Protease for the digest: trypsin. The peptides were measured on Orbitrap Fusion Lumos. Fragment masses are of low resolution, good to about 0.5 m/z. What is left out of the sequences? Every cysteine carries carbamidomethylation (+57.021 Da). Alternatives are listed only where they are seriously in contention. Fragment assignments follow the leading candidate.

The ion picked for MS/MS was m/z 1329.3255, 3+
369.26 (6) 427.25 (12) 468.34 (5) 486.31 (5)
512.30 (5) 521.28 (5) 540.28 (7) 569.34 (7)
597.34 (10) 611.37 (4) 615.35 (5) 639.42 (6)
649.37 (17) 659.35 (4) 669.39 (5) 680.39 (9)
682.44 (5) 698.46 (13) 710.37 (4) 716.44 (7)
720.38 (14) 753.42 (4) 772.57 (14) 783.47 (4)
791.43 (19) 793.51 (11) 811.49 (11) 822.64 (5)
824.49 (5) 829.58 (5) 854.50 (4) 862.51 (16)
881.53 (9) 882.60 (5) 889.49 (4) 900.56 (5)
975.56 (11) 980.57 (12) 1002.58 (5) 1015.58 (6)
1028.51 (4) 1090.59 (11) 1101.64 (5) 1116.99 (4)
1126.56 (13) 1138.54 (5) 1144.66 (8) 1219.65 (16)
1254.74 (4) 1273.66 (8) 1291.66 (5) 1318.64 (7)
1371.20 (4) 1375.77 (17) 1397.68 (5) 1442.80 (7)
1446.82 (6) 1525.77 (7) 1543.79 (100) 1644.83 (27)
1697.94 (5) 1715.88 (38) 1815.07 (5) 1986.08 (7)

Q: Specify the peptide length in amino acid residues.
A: 40 amino acid residues.

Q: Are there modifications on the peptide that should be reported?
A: Modifications to report: none.

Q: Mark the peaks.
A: b4-H2O = 369.26; b5-H2O = 468.34; b5 = 486.31; y4 = 521.28; b6-H2O = 597.34; b6 = 615.35; y6 = 649.37; b7-H2O = 698.46; b7 = 716.44; y7 = 720.38; y16++ = 772.57; y8 = 791.43; b8-H2O = 811.49; b8 = 829.58; y9 = 862.51; b9 = 900.56; y10 = 975.56; b10 = 1015.58; y11 = 1090.59; b11 = 1144.66; y12 = 1219.65; b12-H2O = 1273.66; b12 = 1291.66; y13 = 1318.64; y14 = 1375.77; y15 = 1446.82; y16-H2O = 1525.77; y16 = 1543.79; y17 = 1644.83; y18 = 1715.88; y19 = 1815.07; y21 = 1986.08

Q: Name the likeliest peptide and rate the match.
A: TITAVETIADEFPDVDIVAGNVATPAGVEDLAAAGADCVK (almost certain, 99%)